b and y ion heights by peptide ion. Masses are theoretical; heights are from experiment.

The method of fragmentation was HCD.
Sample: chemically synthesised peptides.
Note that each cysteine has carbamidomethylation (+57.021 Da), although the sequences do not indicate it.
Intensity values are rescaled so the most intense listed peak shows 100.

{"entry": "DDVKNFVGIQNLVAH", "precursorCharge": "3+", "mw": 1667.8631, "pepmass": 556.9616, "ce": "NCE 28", "mz_values": [227.114, 553.309, 719.336, 681.368, 156.077, 875.426, 326.182, 851.473, 439.266, 341.188, 231.061, 438.217, 818.404, 572.267, 397.730, 988.510, 330.130, 458.225, 794.452, 360.172, 670.378, 409.706, 426.240, 672.351, 615.809, 719.912, 494.759, 475.775, 277.158, 558.788, 1230.611, 950.542, 220.137, 1116.568, 1097.610, 1211.653], "intensity_values": [100, 85, 80, 77, 75, 74, 69, 60, 34, 34, 22, 20, 16, 15, 13, 13, 11, 8, 7, 7, 6, 5, 5, 5, 4, 4, 4, 3, 2, 2, 1, 1, 1, 1, 1, 1], "label": ["y2", "y5", "b6", "y6", "y1", "b8", "y3", "y8", "y4", "y6++", "b2", "b8++", "b7", "b5", "y7++", "b9", "b3", "b4", "y7", "b6++", "y12++", "b7++", "y8++", "b12++", "b11++", "y13++", "b9++", "y9++", "y5++", "b10++", "b11", "y9", "y4++", "b10", "y10", "y11"]}

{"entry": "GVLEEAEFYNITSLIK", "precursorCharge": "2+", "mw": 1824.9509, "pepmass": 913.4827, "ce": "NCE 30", "mz_values": [951.551, 1298.699, 1098.619, 1227.662, 1427.742, 270.181, 788.488, 561.361, 1556.784, 147.113, 460.313, 399.224, 157.097, 674.445, 260.197], "intensity_values": [100, 92, 88, 83, 72, 71, 62, 55, 41, 38, 37, 32, 32, 23, 20], "label": ["y8", "y11", "y9", "y10", "y12", "b3", "y7", "y5", "y13", "y1", "y4", "b4", "b2", "y6", "y2"]}

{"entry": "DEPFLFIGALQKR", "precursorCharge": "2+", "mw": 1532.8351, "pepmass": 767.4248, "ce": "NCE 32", "mz_values": [932.568, 672.415, 645.390, 785.499, 1045.652, 489.198, 342.130, 602.282, 1192.720, 245.077, 1289.773, 615.394, 523.329, 175.119, 749.350, 544.357, 596.864, 431.272, 709.911, 466.787, 303.214, 862.435, 393.253, 919.456, 990.493, 336.711], "intensity_values": [100, 85, 79, 61, 40, 18, 17, 16, 14, 14, 13, 10, 10, 8, 8, 7, 5, 4, 3, 3, 3, 2, 1, 1, 1, 1], "label": ["y8", "y6", "y11++", "y7", "y9", "b4", "b3", "b5", "y10", "b2", "y11", "y5", "y9++", "y1", "b6", "y4", "y10++", "y3", "y12++", "y8++", "y2", "b7", "y7++", "b8", "b9", "y6++"]}

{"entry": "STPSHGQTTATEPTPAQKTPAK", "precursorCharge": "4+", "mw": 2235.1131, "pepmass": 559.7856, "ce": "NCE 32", "mz_values": [519.801, 420.751, 840.494, 189.087, 1038.594, 683.352, 670.364, 315.203, 634.846, 147.113, 743.441, 863.952, 672.404, 720.888, 941.541, 416.250, 651.001, 544.345, 584.322, 346.870, 621.990, 771.412, 968.443, 1167.637], "intensity_values": [100, 96, 91, 62, 47, 42, 25, 17, 15, 14, 12, 10, 10, 9, 9, 8, 8, 7, 7, 7, 6, 5, 5, 4], "label": ["y10++", "y8++", "y8", "b2", "y10", "y20+++", "y13++", "y3", "y12++", "y1", "y7", "y17++", "y6", "y14++", "y9", "y4", "y19+++", "y5", "y11++", "y10+++", "y18+++", "y15++", "b10", "y11"]}

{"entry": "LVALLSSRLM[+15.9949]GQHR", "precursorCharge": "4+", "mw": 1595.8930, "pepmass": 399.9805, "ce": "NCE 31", "mz_values": [600.817, 544.275, 175.119, 657.359, 213.160, 500.759, 692.878, 284.197, 497.258, 400.880, 312.178, 757.377, 644.293, 363.186, 457.243], "intensity_values": [100, 87, 26, 19, 16, 13, 11, 6, 4, 3, 2, 1, 1, 1, 1], "label": ["y10++", "y9++", "y1", "y11++", "b2", "y8++", "y12++", "b3", "y4", "y10+++", "y2", "y6", "y5", "y9+++", "y7++"]}

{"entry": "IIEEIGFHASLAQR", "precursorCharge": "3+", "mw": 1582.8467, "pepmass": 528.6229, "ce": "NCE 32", "mz_values": [679.347, 645.368, 175.119, 550.304, 782.427, 227.175, 735.889, 391.717, 986.517, 574.331, 493.762, 614.825, 605.827, 374.215, 465.251, 485.261, 303.178, 487.299, 929.495, 1099.601, 356.218], "intensity_values": [100, 58, 56, 53, 46, 43, 41, 30, 29, 29, 29, 26, 21, 10, 10, 9, 8, 8, 7, 5, 5], "label": ["y12++", "y6", "y1", "y10++", "y7", "b2", "y13++", "y7++", "y9", "y5", "y9++", "y11++", "b11++", "y3", "y8++", "b4", "y2", "y4", "y8", "y10", "b3"]}

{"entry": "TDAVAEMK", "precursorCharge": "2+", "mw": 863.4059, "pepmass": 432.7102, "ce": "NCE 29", "mz_values": [648.339, 217.082, 478.233, 278.153, 577.301, 763.365, 288.119, 147.113, 407.196, 387.187, 458.225], "intensity_values": [100, 92, 75, 59, 44, 41, 34, 22, 14, 3, 1], "label": ["y6", "b2", "y4", "y2", "y5", "y7", "b3", "y1", "y3", "b4", "b5"]}

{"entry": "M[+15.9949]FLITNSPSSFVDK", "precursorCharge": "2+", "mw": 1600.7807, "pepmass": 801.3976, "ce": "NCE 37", "mz_values": [408.195, 295.111, 779.393, 1081.516, 147.113, 262.140, 1194.600, 361.208, 508.277, 866.425, 980.468, 595.309, 682.341], "intensity_values": [100, 95, 36, 22, 22, 17, 15, 13, 13, 12, 10, 9, 6], "label": ["b3", "b2", "y7", "y10", "y1", "y2", "y11", "y3", "y4", "y8", "y9", "y5", "y6"]}

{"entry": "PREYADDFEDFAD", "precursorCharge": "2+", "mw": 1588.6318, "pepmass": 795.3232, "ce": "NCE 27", "mz_values": [619.752, 1238.496, 205.082, 847.358, 693.286, 562.238, 1123.469, 732.331, 994.427, 1385.564, 352.150, 728.804, 617.304, 424.183, 497.717, 134.045, 546.267, 254.161, 467.177, 383.204, 596.220, 743.288, 366.669, 1456.602, 1044.379], "intensity_values": [100, 39, 18, 18, 15, 12, 11, 9, 9, 8, 7, 7, 6, 6, 5, 4, 4, 3, 2, 2, 1, 1, 1, 1, 1], "label": ["b10++", "b10", "y2", "b7", "b11++", "b9++", "b9", "b6", "b8", "b11", "y3", "b12++", "b5", "b7++", "b8++", "y1", "b4", "b2", "y4", "b3", "y5", "y6", "b6++", "b12", "y9"]}

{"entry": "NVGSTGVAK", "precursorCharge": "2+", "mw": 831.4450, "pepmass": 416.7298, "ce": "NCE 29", "mz_values": [619.341, 214.119, 218.150, 147.113, 374.240, 562.320], "intensity_values": [100, 17, 13, 12, 3, 3], "label": ["y7", "b2", "y2", "y1", "y4", "y6"]}

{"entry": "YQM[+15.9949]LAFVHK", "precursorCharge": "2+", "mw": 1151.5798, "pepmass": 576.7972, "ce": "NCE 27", "mz_values": [292.129, 861.465, 284.172, 714.430, 601.346, 439.165, 530.309, 495.266, 147.113, 383.240, 431.236, 552.249, 623.286, 1006.482, 869.423, 770.354, 503.744, 989.524, 357.719], "intensity_values": [100, 96, 42, 42, 37, 29, 28, 28, 17, 17, 11, 8, 7, 7, 5, 4, 4, 3, 1], "label": ["b2", "y7", "y2", "y6", "y5", "b3", "y4", "y8++", "y1", "y3", "y7++", "b4", "b5", "b8", "b7", "b6", "b8++", "y8", "y6++"]}

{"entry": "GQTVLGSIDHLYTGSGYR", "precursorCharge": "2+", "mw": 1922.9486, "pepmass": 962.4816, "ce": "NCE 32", "mz_values": [1425.676, 1053.511, 1168.538, 287.135, 1538.760, 803.368, 916.452, 769.884, 186.087, 1368.654, 539.257, 1281.622, 640.305, 869.942], "intensity_values": [100, 71, 65, 62, 55, 46, 42, 38, 38, 37, 27, 23, 21, 19], "label": ["y13", "y9", "y10", "b3", "y14", "y7", "y8", "y14++", "b2", "y12", "y5", "y11", "y6", "y16++"]}